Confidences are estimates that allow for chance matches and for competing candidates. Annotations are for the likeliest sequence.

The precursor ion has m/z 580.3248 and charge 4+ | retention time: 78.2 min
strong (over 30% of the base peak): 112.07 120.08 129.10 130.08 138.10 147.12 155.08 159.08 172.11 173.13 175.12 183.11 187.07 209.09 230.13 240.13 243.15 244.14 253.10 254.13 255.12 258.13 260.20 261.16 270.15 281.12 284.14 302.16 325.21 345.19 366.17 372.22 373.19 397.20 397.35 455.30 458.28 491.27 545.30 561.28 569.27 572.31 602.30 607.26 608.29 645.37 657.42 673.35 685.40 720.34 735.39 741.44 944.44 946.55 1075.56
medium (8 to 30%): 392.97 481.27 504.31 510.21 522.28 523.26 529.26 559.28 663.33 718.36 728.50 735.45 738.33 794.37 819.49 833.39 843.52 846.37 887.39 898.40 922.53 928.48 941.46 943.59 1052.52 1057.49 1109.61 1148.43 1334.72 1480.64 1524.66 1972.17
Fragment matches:
120.08 → imm F
129.10 → y1-H2O
147.12 → y1
183.11 → b2-NH3
243.15 → y4-NH3(2+)
260.20 → y2
372.22 → y3-NH3
545.30 → y15(3+)
572.31 → b6
685.40 → b7
728.50 → y6
843.52 → y7
1334.72 → y12
Candidate peptides: {"KAPGFALIGEPGEAHDLILELK": 0.90}
Modifications: none; Cleavages seen: 7 of 21; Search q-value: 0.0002; Source protein: GTPase Obg (obg, P0C1E6); Taxon: Corynebacterium glutamicum; Measured neutral mass: 2317.270 Da

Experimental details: Material from Corynebacterium glutamicum ATCC 13032 was analysed. Sample conditions: strain: ATCC 13032; genotype: wild type; material: cells; medium: glucose minimal medium; time: late exponential phase; treatment: regular iron; dose: 36 µM iron. Digestion of the proteins employed trypsin. These spectra were measured on TripleTOF 6600.